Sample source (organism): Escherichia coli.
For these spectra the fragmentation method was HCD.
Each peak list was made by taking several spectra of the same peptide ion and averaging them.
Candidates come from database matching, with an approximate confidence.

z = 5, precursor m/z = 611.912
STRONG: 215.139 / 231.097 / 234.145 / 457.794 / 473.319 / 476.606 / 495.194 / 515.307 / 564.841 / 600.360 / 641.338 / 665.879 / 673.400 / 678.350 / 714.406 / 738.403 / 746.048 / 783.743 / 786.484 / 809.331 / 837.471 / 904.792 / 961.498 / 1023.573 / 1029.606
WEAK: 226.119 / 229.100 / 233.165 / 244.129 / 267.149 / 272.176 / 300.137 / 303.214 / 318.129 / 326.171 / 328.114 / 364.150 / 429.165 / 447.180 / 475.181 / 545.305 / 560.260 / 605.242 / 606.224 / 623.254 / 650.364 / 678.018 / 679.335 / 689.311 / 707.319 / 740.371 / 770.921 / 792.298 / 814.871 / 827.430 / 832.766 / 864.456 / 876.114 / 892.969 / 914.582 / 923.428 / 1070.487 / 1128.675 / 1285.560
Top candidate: ITESEFLWQHNQDPMAVDKLAEGIRK
Certainty: secure, 99%
Other contenders: -
PTMs: none
Matched intensity: 65%
Bond coverage: 17 of 25
Protein's organism: Escherichia coli
Stretches of unproven order: I1-T2, S4-E5, W8-Q9, N11-D13, A21-E22, G23-I24, R25-K26
Fragment annotation: y2 = 303.214, y4 = 473.319, y6 = 673.400, y7 = 786.484, y8 = 914.582, y8++ = 457.794, y9 = 1029.606, y9++ = 515.307, y10 = 1128.675, y10++ = 564.841, y11++ = 600.360, y12++ = 665.879, y13++ = 714.406, y13+++ = 476.606, y16++ = 892.969, y17++ = 961.498, y17+++ = 641.338, y19+++ = 746.048, y20+++ = 783.743, y21+++ = 832.766, y23+++ = 904.792, b2 = 215.139, b5 = 560.260, b6 = 707.319, b13++ = 814.871, y15-NH3++ = 827.430, b3-H2O = 326.171, b6-H2O = 689.311, a6 = 679.335, int. PM = 229.100, int. TE = 231.097, int. DK = 244.129, int. PMA = 300.137, int. TES = 318.129, int. SEF = 364.150, int. TESE = 447.180, int. HNQD = 495.194